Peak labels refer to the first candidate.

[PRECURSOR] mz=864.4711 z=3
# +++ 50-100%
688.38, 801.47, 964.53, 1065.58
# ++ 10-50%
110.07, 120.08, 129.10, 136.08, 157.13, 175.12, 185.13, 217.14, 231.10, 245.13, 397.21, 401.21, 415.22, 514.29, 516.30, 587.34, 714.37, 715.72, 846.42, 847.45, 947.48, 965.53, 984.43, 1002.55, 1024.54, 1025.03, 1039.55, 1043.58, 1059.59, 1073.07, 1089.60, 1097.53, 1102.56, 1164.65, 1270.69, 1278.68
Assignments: {"136.08": "Imm-Y", "157.13": "a2+", "175.12": "y1+", "185.13": "b2+", "217.14": "int(MI-CO)", "231.10": "int(TE)", "245.13": "int(MI)", "397.21": "b4-H2O+", "401.21": "int(ATEV)", "415.22": "b4+", "514.29": "b5+", "516.30": "y4+", "587.34": "y5+", "688.38": "y6+", "714.37": "b13++", "801.47": "y7+", "964.53": "y8+", "1039.55": "y18++", "1065.58": "y9+", "1164.65": "y10+", "1278.68": "y11+"}
Suggested sequence: IATEVESEVKNLNVTYLTAPMIR
Match probability: 99%
PTMs: none
Calculated mass: 2590.3676 Da
Explained intensity: 62%
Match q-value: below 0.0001
Protein: Anaerobic Ribonucleoside-triphosphate reductase (nrdD, Q6M0P2)
Protein's organism: Methanococcus maripaludis
Measured neutral mass: 2590.391 Da
Order taken from the database: I1-A2, T3-E4, E6-L12, P20-I22

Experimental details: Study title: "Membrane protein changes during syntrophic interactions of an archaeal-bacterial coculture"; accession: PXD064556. Species listed for the study: Nitratidesulfovibrio vulgaris str. Hildenborough and Methanococcus maripaludis S2. Recorded for this sample: material: whole cells; medium: CCMA medium, anaerobic, 37 °C; time: stationary phase. The protease here was trypsin. Run on Orbitrap Exploris 480, fragmented with HCD.